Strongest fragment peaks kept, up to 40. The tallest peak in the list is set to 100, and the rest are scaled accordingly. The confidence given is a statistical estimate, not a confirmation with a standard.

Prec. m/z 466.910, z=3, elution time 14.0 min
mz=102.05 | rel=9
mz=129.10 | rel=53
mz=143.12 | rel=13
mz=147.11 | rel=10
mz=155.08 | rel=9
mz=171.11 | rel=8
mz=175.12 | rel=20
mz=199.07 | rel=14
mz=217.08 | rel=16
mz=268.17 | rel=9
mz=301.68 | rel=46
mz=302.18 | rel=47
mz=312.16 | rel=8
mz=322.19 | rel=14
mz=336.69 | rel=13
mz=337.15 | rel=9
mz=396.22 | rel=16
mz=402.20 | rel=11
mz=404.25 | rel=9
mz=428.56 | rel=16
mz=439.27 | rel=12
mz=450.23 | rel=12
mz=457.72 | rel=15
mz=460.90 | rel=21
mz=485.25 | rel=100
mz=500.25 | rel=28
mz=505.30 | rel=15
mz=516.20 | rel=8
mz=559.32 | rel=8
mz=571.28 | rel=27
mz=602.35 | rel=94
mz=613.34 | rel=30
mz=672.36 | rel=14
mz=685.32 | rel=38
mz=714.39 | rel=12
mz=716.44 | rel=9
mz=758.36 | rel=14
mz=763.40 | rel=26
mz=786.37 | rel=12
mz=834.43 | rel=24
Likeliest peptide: DRVEANTKYFR
Reliability: 0.99
Formula: C61H95N19O19
Theoretical neutral mass: 1397.7052 Da
From protein: 2-amino-3-ketobutyrate coenzyme A ligase (kbl, B2ULD3)
Protein positions: 301-311
Organism: Akkermansia muciniphila
Precursor neutral mass: 1397.708 Da
Residues whose order the peaks leave open: R2-E4
Peak labels:
102.05  imm(E)
175.12  y1+
322.19  y2+
428.56  y10+++
450.23  y7++
460.90  precursor-H2O+++
485.25  y3+
500.25  b4+
571.28  b5+
613.34  y4+
685.32  b6+
714.39  y5+
786.37  b7+

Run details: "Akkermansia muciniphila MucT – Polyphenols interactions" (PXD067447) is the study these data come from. Sample source (organism): Akkermansia muciniphila ATCC BAA-835. Digestion was done with trypsin. Tandem mass spectra were obtained on Orbitrap Exploris 480 by means of HCD fragmentation.